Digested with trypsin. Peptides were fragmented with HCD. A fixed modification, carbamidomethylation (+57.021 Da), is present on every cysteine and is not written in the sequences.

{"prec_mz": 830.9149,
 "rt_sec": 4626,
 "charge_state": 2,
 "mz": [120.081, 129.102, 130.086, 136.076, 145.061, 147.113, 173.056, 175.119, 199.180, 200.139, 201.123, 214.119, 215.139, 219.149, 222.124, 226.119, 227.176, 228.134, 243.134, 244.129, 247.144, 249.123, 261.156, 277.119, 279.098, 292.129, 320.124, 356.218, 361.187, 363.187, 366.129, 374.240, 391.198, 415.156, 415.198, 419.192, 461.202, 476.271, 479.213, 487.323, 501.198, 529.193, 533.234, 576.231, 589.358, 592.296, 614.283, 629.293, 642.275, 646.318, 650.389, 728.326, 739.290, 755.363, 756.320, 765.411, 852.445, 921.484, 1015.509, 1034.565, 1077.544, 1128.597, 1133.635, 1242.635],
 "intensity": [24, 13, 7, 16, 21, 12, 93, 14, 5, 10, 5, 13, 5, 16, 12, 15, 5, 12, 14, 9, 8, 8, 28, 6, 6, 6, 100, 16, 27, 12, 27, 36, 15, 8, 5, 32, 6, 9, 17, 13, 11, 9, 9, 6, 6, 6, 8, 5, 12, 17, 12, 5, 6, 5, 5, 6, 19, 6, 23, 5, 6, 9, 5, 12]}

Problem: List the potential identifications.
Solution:
1. [+43.0058]-EFVNLYSDYILNK - 99%

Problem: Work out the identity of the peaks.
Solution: 147.113 y1, 261.156 y2, 374.240 y3, 487.323 y4, 650.389 y5, 765.411 y6, 852.445 y7, 1015.509 y8, 1128.597 y9, 1242.635 y10, 173.056 b1, 320.124 b2, 419.192 b3, 533.234 b4, 646.318 b5, 129.102 y1-H2O, 130.086 y1-NH3, 244.129 y2-NH3, 629.293 b5-NH3, 145.061 a1, 292.129 a2, 391.198 a3, 199.180 int. IL-CO, 200.139 int. NL-CO, 214.119 int. VN, 219.149 int. FV-CO, 227.176 int. IL, 228.134 int. NL, 247.144 int. FV, 279.098 int. DY, 361.187 int. FVN, 366.129 int. YSD, 479.213 int. LYSD, 529.193 int. YSDY, 120.081 imm F, 136.076 imm Y